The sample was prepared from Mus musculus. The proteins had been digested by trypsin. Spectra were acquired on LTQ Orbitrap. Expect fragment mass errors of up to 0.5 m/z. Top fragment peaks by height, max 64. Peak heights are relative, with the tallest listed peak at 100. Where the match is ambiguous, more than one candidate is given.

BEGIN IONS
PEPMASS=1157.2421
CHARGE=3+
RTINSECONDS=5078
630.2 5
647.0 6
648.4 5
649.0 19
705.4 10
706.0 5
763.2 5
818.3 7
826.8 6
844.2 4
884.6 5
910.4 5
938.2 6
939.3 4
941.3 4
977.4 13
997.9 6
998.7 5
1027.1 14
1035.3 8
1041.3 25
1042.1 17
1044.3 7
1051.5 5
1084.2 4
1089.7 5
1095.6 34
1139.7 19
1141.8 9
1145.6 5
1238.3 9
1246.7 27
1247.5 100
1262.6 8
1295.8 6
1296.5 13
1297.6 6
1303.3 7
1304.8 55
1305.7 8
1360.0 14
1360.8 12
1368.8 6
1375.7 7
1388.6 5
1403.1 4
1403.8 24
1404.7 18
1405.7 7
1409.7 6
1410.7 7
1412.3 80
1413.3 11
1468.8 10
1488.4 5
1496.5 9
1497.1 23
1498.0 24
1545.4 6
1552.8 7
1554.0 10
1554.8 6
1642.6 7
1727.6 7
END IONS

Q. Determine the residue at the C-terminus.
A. K, lysine.

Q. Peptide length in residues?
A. The peptide is 31 residues long.

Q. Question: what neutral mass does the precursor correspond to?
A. (m/z − 1.00728) × 3 = 3468.704 Da.

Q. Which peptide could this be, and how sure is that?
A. GQYQGLSQDPNSLSNLDQDLPNNMIHQVPIK[Label:13C(6)] - almost certain, 99%

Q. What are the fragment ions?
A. 649.0 y11^2 | 1409.7 y12 | 705.4 y12^2 | 763.2 y13^2 | 884.6 y15^2 | 941.3 y16^2 | 1141.8 y20^2 | 1247.5 y22^2 | 1304.8 y23^2 | 1368.8 y24^2 | 1412.3 y25^2 | 1468.8 y26^2 | 1497.1 y27^2 | 1095.6 y29^3 | 977.4 b9 | 1388.6 b13 | 1554.0 b28^2 | 1238.3 y22-18^2 | 630.2 b6-17 | 1041.3 y28^3 or y18^2 | 1296.5 y11 or y23-17^2